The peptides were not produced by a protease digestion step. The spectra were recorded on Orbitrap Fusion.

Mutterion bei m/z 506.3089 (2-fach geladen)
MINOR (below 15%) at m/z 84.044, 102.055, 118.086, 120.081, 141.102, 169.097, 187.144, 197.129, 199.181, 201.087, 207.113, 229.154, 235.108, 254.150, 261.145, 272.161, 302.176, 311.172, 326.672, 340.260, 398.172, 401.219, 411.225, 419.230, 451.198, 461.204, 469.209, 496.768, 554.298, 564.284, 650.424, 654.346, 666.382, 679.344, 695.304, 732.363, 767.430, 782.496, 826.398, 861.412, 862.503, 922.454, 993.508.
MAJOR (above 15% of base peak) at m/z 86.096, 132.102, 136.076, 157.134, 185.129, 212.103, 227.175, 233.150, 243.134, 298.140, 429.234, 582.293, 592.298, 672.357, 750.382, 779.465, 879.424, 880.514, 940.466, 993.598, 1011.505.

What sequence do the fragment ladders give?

In neutral form, the 2+ precursor at m/z 506.3089 has a mass of 1010.603 Da.

From a start of water plus a proton (19.018), the y ions read from the C-terminal end:
y1 132.102: +113.084 = L/I
y2 233.150: +101.048 = T
y? 672.357: +439.207 = a stretch of undetermined residues
What is left from the last y ion to MH+: 339.25 = a stretch of undetermined residues

b series (read from the N-terminus; start 1.007, a proton):
b2 227.175: +226.168 = possibly L/I + L/I
b3 340.260: +113.085 = L/I
b? 650.424: +310.164 = a stretch of undetermined residues
b? 779.465: +129.041 = E
b? 880.514: +101.049 = T
The last b ion falls 113.09 short of MH+ minus water, which corresponds to L/I

Combined: [226.168]L[310.164]ETL. These steps give only the mass of each gap. L = Leu or Ile.

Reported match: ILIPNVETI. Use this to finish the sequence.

Gap 226.168 -> IL (226.168)
Gap 310.164 -> PNV (310.164)
Peptide mass: 1010.601 Da (calculated).

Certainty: high, 98%
Ion assignments: 132.102 y1; 233.150 y2; 672.357 y6; 227.175 b2; 340.260 b3; 650.424 b6; 779.465 b7; 880.514 b8; 654.346 y6-H2O; 767.430 y7-H2O; 862.503 b8-H2O; 199.181 a2; 311.172 int(PNV); 84.044 immonium E-H2O; 86.096 immonium L/I; 102.055 immonium E